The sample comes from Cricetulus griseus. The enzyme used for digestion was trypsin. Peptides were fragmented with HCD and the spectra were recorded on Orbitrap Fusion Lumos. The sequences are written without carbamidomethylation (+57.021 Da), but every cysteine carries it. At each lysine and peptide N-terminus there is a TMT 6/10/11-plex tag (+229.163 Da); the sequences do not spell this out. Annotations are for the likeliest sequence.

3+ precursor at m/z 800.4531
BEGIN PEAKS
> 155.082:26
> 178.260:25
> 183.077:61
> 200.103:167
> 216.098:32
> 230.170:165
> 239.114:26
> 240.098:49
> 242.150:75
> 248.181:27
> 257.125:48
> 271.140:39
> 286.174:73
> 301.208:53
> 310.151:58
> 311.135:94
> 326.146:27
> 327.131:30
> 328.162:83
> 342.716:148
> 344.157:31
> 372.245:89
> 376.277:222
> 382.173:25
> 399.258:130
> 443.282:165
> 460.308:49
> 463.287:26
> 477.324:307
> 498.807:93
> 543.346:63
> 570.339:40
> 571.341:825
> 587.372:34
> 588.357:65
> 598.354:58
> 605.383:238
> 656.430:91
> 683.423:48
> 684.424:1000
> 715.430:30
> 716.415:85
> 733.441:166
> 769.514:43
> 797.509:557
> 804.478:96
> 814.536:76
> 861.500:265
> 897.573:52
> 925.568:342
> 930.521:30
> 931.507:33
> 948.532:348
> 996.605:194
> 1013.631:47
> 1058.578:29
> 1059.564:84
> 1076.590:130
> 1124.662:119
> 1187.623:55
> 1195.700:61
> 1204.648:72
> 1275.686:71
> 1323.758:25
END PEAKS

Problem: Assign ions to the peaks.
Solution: 376.277 y1; 477.324 y2; 605.383 y3; 733.441 y4; 804.478 y5; 861.500 y6; 948.532 y7; 1076.590 y8; 1204.648 y9; 1275.686 y10; 301.208 b1; 372.245 b2; 443.282 b3; 571.341 b4; 684.424 b5; 797.509 b6; 925.568 b7; 996.605 b8; 1124.662 b9; 1195.700 b10; 1323.758 b11; 587.372 y3-H2O; 588.357 y3-NH3; 715.430 y4-H2O; 716.415 y4-NH3; 930.521 y7-H2O; 931.507 y7-NH3; 1058.578 y8-H2O; 1059.564 y8-NH3; 1187.623 y9-NH3; 543.346 a4; 656.430 a5; 769.514 a6; 897.573 a7; 200.103 int(AQ); 216.098 int(QS); 242.150 int(QL); 257.125 int(QQ); 271.140 int(AAQ); 326.146 int(QQS-H2O); 328.162 int(QAQ); 344.157 int(QQS); 230.170 cleaved tag

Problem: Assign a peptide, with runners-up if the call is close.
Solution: AAAQLLQAQAQQSGAQQTK (confidence 0.99)

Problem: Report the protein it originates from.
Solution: Septin (Septin11, A0A9J7J874), residues 402 to 420; it is shared, with other genes numbering 5.

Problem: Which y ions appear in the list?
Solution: y1, y2, y3, y4, y5, y6, y7, y8, y9 and y10.

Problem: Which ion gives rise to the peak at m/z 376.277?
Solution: Ion: y1. m/z: 376.277. Corresponds to the last residue (K), charge 1+.

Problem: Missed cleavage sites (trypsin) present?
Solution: No missed sites.